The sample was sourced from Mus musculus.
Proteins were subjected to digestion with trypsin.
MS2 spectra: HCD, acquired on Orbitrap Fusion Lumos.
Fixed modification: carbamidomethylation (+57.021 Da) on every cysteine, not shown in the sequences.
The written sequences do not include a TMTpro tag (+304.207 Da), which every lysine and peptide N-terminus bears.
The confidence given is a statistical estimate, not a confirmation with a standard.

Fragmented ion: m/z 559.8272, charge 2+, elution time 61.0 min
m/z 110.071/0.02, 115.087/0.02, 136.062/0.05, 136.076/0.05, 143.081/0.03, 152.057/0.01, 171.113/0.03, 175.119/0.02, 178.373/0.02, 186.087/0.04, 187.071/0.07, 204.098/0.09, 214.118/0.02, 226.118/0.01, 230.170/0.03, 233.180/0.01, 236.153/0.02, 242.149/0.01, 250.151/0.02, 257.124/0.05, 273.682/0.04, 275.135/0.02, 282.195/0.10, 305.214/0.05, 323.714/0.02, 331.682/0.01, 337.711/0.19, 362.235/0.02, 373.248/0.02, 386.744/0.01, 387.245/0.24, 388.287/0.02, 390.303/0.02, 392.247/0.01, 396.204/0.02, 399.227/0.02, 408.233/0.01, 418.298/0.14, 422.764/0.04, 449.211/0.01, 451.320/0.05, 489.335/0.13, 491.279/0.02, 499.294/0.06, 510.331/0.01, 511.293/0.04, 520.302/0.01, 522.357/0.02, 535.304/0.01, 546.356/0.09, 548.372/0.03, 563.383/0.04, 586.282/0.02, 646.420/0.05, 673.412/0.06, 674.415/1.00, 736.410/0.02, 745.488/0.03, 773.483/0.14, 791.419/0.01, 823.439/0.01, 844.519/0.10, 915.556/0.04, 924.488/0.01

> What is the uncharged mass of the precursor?
1117.640 Da, where the mass equals 2 times (m/z − 1.00728).

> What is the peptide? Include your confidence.
IAGQVAAAN (prob. 99%)

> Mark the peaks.
674.415: b4, 418.298: b1, 773.483: b5, 489.335: b2, 844.519: b6, 546.356: b3, 204.098: y2, 187.071: y2-NH3, 646.420: a4, 257.124: y3-H2O, 305.214: intact tag, 186.087: y2-H2O, 915.556: b7, 143.081: AA internal, 171.113: VA internal, 745.488: a5, 115.087: AA-CO internal, 390.303: a1, 214.118: AAA internal, 275.135: y3, 242.149: VAA internal

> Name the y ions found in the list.
y2 and y3.